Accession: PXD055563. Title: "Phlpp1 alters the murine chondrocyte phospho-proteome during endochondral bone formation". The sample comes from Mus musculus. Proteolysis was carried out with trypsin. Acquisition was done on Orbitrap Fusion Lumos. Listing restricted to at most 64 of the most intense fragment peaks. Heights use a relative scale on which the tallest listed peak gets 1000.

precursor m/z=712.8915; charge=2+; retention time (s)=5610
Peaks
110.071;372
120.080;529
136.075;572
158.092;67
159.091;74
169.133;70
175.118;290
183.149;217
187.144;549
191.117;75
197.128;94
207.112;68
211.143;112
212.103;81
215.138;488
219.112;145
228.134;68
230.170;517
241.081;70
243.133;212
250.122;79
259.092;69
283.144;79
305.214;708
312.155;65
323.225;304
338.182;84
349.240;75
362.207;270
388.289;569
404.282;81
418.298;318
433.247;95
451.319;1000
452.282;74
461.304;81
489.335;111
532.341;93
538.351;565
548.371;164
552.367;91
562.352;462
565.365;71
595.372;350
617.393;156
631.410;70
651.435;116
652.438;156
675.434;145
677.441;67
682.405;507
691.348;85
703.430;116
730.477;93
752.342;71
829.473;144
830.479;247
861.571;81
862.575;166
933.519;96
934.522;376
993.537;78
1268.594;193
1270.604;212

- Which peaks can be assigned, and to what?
  immonium F (120.08), immonium Y (136.08), a2 (187.14), b2-H2O (197.13), b2 (215.14), tag ion (305.21), b3 (362.21), b4 (433.25), y1 (451.32), y2 (538.35), y3 (595.37), y4 (682.41), y5 (829.47)

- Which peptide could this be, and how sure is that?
  TIFAYFSGSK[+304.2071] (99%)

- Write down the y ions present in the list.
  y1, y2, y3, y4 and y5.

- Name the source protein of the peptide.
  Thioredoxin domain-containing protein 17 (Txndc17, Q9CQM5), residues 26 to 35.

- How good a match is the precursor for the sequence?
  From the calculated m/z, 712.8909, an error of +0.9 ppm follows.